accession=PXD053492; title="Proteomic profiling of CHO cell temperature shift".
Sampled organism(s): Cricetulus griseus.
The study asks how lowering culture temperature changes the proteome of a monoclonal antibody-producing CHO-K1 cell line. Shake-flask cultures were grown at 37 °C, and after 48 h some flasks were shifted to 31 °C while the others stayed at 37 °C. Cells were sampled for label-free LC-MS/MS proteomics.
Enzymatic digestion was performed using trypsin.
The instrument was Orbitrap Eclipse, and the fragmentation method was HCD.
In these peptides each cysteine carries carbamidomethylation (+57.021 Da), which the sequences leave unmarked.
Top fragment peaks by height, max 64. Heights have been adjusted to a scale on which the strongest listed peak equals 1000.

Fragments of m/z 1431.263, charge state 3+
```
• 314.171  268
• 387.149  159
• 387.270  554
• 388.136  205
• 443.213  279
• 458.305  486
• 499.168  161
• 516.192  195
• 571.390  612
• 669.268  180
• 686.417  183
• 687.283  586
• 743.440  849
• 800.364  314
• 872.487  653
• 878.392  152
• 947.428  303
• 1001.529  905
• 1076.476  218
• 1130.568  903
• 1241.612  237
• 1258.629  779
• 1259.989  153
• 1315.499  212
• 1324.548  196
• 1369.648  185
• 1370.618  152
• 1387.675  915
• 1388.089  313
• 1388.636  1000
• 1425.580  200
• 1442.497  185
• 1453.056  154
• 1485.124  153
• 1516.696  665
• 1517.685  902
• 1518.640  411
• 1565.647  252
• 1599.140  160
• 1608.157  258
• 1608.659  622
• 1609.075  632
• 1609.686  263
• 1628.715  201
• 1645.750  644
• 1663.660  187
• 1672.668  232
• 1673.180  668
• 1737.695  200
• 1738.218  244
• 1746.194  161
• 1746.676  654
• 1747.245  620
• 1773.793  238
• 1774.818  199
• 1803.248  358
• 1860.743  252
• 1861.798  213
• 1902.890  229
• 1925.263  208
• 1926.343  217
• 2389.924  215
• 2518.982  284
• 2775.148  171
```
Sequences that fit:
1. LAEEEDLFESCGHPEEEEEEEQ[Deamidated]EEEQEEEGDLALVR [tentative]
Annotation: 314.171 b3 | 387.149 internal-EEQ | 387.270 y3 | 388.136 internal-EEE | 443.213 b4 | 458.305 y4 | 516.192 internal-EEEQ | 571.390 y5 | 669.268 b6-H2O | 686.417 y6 | 687.283 b6 | 743.440 y7 | 800.364 b7 | 872.487 y8 | 947.428 b8 | 1001.529 y9 | 1076.476 b9 | 1130.568 y10 | 1241.612 y11-NH3 | 1258.629 y11 | 1315.499 b22-NH3 2+ | 1369.648 y12-H2O | 1370.618 y12-NH3 | 1387.675 y12 | 1388.089 y23 2+ | 1425.580 precursor-NH3 3+ | 1453.056 b24 2+ | 1485.124 y25 2+ | 1516.696 y13 | 1608.659 y27 2+ | 1628.715 y14-NH3 | 1645.750 y14 | 1673.180 y28 2+ | 1737.695 y29-H2O 2+ | 1738.218 y29-NH3 2+ | 1746.676 y29 2+ | 1774.818 y15 | 1803.248 y30 2+ | 1860.743 y31 2+ | 1925.263 y32 2+ | 2775.148 y23